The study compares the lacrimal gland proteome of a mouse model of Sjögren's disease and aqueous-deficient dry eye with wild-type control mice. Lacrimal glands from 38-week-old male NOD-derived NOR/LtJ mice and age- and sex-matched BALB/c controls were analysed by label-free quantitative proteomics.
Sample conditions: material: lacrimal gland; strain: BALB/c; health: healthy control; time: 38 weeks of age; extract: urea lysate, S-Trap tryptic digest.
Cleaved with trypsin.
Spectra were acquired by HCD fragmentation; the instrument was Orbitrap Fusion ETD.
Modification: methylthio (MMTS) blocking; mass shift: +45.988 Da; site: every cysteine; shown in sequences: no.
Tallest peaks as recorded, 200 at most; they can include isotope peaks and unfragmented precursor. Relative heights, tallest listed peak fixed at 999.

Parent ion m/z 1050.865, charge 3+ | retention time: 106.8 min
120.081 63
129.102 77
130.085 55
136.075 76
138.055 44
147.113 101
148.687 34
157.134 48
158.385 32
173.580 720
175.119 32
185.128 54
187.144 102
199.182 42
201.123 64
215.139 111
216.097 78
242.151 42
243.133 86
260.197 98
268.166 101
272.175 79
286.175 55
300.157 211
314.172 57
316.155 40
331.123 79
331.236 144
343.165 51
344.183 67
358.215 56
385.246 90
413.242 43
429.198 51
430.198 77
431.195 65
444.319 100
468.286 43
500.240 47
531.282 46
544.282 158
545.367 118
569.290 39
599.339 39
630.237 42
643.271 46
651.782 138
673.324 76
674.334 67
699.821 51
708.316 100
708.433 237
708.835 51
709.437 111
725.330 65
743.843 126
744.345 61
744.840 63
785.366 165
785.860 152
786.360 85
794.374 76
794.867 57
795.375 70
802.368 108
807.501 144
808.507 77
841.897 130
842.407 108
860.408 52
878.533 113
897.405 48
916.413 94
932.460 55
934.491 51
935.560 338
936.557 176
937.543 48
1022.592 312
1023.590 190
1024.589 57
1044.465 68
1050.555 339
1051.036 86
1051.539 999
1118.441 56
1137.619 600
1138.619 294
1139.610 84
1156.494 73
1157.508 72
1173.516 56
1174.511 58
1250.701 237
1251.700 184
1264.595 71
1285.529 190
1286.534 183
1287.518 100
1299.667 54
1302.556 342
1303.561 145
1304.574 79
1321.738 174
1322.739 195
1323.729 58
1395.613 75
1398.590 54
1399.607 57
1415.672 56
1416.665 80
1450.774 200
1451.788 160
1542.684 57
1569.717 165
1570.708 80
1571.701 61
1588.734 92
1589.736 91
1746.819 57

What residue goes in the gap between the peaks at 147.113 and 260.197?
The two peaks differ by 113.084; this matches leucine or isoleucine (L/I), residue mass 113.084.

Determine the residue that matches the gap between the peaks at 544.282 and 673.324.
Gap of 129.042 observed, consistent with residue mass 129.043 for glutamate (E).

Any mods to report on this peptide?
No, none to report.

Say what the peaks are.
y1 at 147.11, y2 at 260.20, y3 at 331.24, y4 at 444.32, y5 at 545.37, y6 at 708.43, y7 at 807.50, y8 at 878.53, y9 at 935.56, y9^2+ at 468.29, y10 at 1022.59, y11 at 1137.62, y12 at 1250.70, y13 at 1321.74, y14 at 1450.77, b2 at 185.13, b3 at 300.16, b4 at 413.24, b5 at 544.28, b6 at 673.32, b7 at 802.37, b8 at 916.41, b9 at 1044.47, b10 at 1173.52, b11 at 1302.56, y1-H2O at 129.10, y1-NH3 at 130.09, b10-NH3 at 1156.49, b11-NH3 at 1285.53, b14-H2O at 1569.72, a2 at 157.13, a4 at 385.25, internal TI-CO at 187.14, internal TI at 215.14, internal SGA at 216.10, internal EL at 243.13, internal LAT-H2O at 268.17, internal LAT at 286.18, internal ELA at 314.17, internal DSGA at 331.12, internal TIE at 344.18, internal EALD at 429.20, internal ADLM at 431.20, internal QEEL at 500.24, imm. Y at 136.08, y6 iso1 at 709.44, y7 iso1 at 808.51, y9 iso1 at 936.56, y10 iso1 at 1023.59, y10 iso2 at 1024.59, y11 iso1 at 1138.62, b10 iso1 at 1174.51, y12 iso1 at 1251.70, b11-NH3 iso1 at 1286.53, b11 iso1 at 1303.56, b11 iso2 at 1304.57, y13 iso1 at 1322.74, y14 iso1 at 1451.79, b14-H2O iso1 at 1570.71, b14-H2O iso2 at 1571.70

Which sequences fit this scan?
LADLMEENQEELATIEALDSGAVYTLALK [confident, 99%]

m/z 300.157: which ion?
That's b3 at m/z 300.157, in other words the first 3 residues (LAD), charge 1+.

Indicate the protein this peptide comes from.
Mitochondrial 10-formyltetrahydrofolate dehydrogenase (Aldh1l2, Q8K009), residues 513 to 541.

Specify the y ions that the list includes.
y1, y2, y3, y4, y5, y6, y7, y8, y9, y10, y11, y12, y13 and y14.

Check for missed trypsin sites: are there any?
None were missed.